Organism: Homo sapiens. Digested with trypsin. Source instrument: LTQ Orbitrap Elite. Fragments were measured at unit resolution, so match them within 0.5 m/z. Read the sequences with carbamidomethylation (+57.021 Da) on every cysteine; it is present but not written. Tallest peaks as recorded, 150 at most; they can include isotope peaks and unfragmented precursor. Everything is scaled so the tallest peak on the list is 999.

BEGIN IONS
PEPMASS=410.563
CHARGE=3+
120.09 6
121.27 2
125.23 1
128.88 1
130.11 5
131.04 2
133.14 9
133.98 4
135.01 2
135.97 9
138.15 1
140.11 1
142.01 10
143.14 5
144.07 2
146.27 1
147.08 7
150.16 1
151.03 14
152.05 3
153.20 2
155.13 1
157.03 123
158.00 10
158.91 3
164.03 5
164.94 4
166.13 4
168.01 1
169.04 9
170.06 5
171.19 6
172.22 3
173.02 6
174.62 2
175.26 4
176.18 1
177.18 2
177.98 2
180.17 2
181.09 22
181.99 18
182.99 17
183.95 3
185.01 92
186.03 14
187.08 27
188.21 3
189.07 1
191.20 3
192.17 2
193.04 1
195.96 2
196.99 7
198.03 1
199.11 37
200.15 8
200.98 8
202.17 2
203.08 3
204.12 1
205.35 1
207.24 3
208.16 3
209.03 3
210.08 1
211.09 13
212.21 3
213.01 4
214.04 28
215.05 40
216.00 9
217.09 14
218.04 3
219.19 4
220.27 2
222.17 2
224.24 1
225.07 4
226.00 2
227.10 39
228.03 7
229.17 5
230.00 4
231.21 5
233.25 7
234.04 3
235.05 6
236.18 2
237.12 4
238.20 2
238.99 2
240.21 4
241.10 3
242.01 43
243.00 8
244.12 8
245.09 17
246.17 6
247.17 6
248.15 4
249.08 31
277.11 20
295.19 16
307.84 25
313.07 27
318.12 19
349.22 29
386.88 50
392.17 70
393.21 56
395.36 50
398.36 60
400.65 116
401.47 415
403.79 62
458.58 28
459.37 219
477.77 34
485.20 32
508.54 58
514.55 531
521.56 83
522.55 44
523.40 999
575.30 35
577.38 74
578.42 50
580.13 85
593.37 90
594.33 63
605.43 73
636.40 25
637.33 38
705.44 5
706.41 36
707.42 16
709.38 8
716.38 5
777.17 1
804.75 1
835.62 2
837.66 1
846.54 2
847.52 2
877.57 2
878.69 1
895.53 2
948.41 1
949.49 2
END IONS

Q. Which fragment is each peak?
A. 395.36 is y3 +LMK[+4.0251]; 523.40 is y4 +Q; 459.37 is y7^2 +AHW; 580.13 is y9^2 +LQ; 185.01 is b2 +AL; 313.07 is b3 +Q; 521.56 is b5 +AH; 157.03 is a2 or b3^2

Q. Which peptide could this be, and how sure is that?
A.
1) ALQAHWQLMK[+4.0251] - 99%

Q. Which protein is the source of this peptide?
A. Microspherule protein 1 (MCRS1, Q96EZ8), residues 250 to 259.

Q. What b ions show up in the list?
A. b2, b3 and b5.

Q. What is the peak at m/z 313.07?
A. At m/z 313.07: b3, corresponding to the first 3 residues (ALQ), charge 1+.

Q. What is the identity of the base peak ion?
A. The peak at m/z 523.40 comes from y4, that is, the last 4 residues (QLMK), charge 1+.